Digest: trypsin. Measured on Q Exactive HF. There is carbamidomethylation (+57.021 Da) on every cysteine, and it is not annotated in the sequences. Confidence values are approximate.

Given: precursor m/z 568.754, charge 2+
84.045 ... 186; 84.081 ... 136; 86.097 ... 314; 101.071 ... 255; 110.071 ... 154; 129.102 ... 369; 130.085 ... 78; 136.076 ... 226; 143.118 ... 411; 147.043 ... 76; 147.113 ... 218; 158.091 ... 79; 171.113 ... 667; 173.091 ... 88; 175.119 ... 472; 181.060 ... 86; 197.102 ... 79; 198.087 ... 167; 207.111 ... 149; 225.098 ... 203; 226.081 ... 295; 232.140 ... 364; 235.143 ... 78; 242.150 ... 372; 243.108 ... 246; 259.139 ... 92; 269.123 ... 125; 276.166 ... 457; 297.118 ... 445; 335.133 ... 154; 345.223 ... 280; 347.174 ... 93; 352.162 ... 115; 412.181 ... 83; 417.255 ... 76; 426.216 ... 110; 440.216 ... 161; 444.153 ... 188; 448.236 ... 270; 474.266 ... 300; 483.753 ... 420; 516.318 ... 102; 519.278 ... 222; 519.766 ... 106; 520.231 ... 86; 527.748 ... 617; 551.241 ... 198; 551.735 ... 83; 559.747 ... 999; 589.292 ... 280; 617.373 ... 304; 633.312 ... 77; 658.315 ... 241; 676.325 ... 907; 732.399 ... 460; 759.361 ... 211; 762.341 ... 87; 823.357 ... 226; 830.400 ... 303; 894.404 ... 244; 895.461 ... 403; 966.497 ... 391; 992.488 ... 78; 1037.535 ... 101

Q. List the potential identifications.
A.
1) QNAM[+15.9949]SDELGR [0.99]

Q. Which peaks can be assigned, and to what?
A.
84.05 → imm E-H2O
86.10 → imm L/I
101.07 → a1
158.09 → y1-NH3
175.12 → y1
225.10 → b2-H2O
226.08 → b2-NH3
232.14 → y2
243.11 → b2
297.12 → b3-NH3
345.22 → y3
412.18 → y7++
444.15 → b4-NH3
474.27 → y4
559.75 → prec-H2O++
589.29 → y5
658.32 → y6-H2O
676.33 → y6
759.36 → y7-CH4SO
823.36 → y7
830.40 → y8-CH4SO
894.40 → y8
Another precursor seems to contribute: VAAYDTVNKR [z=2] - b2 171.11, b3 242.15, y3 417.26, y5 617.37, y6 732.40, y7 895.46, y8 966.50, y9 1037.54